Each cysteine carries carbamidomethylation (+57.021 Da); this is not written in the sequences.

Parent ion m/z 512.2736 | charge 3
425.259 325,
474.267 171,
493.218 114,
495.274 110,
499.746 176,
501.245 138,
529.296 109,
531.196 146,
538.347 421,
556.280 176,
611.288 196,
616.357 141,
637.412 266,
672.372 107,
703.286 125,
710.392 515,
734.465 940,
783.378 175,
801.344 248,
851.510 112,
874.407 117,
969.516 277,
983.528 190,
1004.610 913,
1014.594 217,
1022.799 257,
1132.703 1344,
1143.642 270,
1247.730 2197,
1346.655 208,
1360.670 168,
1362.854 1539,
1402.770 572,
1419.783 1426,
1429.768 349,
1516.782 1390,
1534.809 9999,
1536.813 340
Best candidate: DGDDKNRPVIIHR
Probability: 0.99
Also possible: none close
Mods: none | Formula: C64H107N23O21 | Precursor error: -1.4 ppm | Share of listed intensity explained: 73% | From protein: Threonine--tRNA ligase 2, cytoplasmic (Tars3, Q8BLY2) | Location: 646-658 | Taxon: Mus musculus
Fragment ions: 425.259 y3; 531.196 b5; 538.347 y4; 637.412 y5; 710.392 y12²⁺; 734.465 y6; 801.344 b7; 1004.610 y8; 1132.703 y9; 1247.730 y10; 1402.770 y12-NH3; 1419.783 y12; 1534.809 parent

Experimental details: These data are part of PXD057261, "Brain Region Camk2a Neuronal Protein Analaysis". Species sampled: Mus musculus. The sample: extract: BONCAT-labelled protein enrichment (DBCO beads). Enzyme: trypsin. Acquired on timsTOF Pro.